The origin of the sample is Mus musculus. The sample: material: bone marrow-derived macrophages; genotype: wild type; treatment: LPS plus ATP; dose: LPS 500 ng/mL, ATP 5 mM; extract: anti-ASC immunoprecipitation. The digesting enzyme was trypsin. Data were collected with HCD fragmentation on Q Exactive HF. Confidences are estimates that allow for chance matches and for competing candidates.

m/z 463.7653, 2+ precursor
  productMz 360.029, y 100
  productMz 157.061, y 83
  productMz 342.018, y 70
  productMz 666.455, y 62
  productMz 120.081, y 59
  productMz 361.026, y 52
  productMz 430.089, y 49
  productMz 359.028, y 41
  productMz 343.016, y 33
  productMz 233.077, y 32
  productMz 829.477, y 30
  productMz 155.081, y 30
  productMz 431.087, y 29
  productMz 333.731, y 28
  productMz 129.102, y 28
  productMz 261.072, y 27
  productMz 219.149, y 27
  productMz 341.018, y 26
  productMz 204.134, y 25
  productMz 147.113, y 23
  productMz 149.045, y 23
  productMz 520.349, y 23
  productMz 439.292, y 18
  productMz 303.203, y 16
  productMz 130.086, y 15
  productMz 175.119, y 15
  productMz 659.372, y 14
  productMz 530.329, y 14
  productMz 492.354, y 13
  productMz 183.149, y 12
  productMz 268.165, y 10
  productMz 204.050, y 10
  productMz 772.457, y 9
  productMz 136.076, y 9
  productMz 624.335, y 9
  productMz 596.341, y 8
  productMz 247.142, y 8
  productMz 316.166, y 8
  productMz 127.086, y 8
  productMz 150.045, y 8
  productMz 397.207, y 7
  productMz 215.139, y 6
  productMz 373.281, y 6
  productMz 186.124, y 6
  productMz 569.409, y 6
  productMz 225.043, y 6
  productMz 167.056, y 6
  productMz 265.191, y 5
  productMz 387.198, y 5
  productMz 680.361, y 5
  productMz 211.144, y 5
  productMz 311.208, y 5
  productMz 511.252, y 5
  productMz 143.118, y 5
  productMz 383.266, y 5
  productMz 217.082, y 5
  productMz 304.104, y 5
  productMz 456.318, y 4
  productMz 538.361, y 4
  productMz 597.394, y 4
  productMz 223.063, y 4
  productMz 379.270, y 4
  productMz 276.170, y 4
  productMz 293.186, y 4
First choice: PGLEGGIVGK, probability 0.70; or PGLEGGLVGK, probability 0.20
These differ only by I and L, which have the same mass.
Neutral mass: 925.516 Da
Assigned peaks (first sequence):
  productMz 360.029, y 100, annotation ?
  productMz 157.061, y 83, annotation ?
  productMz 342.018, y 70, annotation ?
  productMz 666.455, y 62, annotation ?
  productMz 120.081, y 59, annotation ?
  productMz 361.026, y 52, annotation ?
  productMz 430.089, y 49, annotation ?
  productMz 359.028, y 41, annotation ?
  productMz 343.016, y 33, annotation ?
  productMz 233.077, y 32, annotation ?
  productMz 829.477, y 30, annotation y9
  productMz 155.081, y 30, annotation b2
  productMz 431.087, y 29, annotation ?
  productMz 333.731, y 28, annotation ?
  productMz 129.102, y 28, annotation y1-H2O
  productMz 261.072, y 27, annotation ?
  productMz 219.149, y 27, annotation ?
  productMz 341.018, y 26, annotation ?
  productMz 204.134, y 25, annotation y2
  productMz 147.113, y 23, annotation y1
  productMz 149.045, y 23, annotation ?
  productMz 520.349, y 23, annotation ?
  productMz 439.292, y 18, annotation ?
  productMz 303.203, y 16, annotation y3
  productMz 130.086, y 15, annotation y1-NH3
  productMz 175.119, y 15, annotation ?
  productMz 659.372, y 14, annotation y7
  productMz 530.329, y 14, annotation y6
  productMz 492.354, y 13, annotation ?
  productMz 183.149, y 12, annotation ?
  productMz 268.165, y 10, annotation b3
  productMz 204.050, y 10, annotation ?
  productMz 772.457, y 9, annotation y8
  productMz 136.076, y 9, annotation ?
  productMz 624.335, y 9, annotation b7
  productMz 596.341, y 8, annotation a7
  productMz 247.142, y 8, annotation ?
  productMz 316.166, y 8, annotation ?
  productMz 127.086, y 8, annotation a2
  productMz 150.045, y 8, annotation ?
  productMz 397.207, y 7, annotation b4
  productMz 215.139, y 6, annotation ?
  productMz 373.281, y 6, annotation ?
  productMz 186.124, y 6, annotation y2-H2O
  productMz 569.409, y 6, annotation ?
  productMz 225.043, y 6, annotation ?
  productMz 167.056, y 6, annotation ?
  productMz 265.191, y 5, annotation ?
  productMz 387.198, y 5, annotation ?
  productMz 680.361, y 5, annotation ?
  productMz 211.144, y 5, annotation ?
  productMz 311.208, y 5, annotation ?
  productMz 511.252, y 5, annotation b6
  productMz 143.118, y 5, annotation ?
  productMz 383.266, y 5, annotation ?
  productMz 217.082, y 5, annotation ?
  productMz 304.104, y 5, annotation ?
  productMz 456.318, y 4, annotation ?
  productMz 538.361, y 4, annotation ?
  productMz 597.394, y 4, annotation ?
  productMz 223.063, y 4, annotation ?
  productMz 379.270, y 4, annotation ?
  productMz 276.170, y 4, annotation ?
  productMz 293.186, y 4, annotation ?